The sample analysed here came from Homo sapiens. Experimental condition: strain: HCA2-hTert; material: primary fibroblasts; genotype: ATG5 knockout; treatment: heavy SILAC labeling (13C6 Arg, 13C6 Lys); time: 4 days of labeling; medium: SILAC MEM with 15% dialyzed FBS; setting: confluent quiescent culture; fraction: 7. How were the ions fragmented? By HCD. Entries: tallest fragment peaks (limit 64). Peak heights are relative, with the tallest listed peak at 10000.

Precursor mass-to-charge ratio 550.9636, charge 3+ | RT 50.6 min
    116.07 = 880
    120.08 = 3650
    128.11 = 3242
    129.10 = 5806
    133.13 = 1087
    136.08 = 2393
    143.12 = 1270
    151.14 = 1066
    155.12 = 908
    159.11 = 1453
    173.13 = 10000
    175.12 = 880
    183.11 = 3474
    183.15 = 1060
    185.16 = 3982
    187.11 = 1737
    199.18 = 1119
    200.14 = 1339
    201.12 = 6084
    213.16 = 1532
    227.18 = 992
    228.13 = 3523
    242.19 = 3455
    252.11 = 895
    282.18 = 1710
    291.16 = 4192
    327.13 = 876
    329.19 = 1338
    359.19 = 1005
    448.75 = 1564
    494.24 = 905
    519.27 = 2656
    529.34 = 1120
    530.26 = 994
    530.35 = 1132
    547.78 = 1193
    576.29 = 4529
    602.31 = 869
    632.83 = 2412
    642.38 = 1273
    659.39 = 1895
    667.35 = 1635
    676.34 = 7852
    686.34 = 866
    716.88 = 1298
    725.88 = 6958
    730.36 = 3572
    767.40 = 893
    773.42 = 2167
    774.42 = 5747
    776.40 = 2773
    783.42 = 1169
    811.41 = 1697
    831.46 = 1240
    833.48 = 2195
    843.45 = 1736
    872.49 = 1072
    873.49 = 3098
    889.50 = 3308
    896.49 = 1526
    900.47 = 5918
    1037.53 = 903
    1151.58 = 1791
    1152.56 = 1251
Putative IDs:
- VTVSIGGHGLGAC[Carbamidomethyl]LGPR (99%)
Matched intensity: 51%; Source protein: Filamin-C (FLNC, Q14315); Residues: 1641-1657; Residues whose order the peaks leave open: G11-A12, C13-L14, G15-P16
Peak assignments: 159.11 (int. VS-CO), 173.13 (a2+), 175.12 (y1+), 183.11 (b2-H2O+), 187.11 (int. VS), 201.12 (b2+), 228.13 (int. IGG), 252.11 (int. GGH), 282.18 (b3-H2O+), 329.19 (y3+), 519.27 (y10++), 547.78 (y11++), 576.29 (y12++), 602.31 (y5+), 632.83 (y13++), 667.35 (y14-H2O++), 676.34 (y14++), 716.88 (y15-H2O++), 725.88 (y15++), 730.36 (y7+), 767.40 (y16-H2O++), 776.40 (y16++), 843.45 (y8+), 900.47 (y9+), 1037.53 (y10+), 1151.58 (y12+)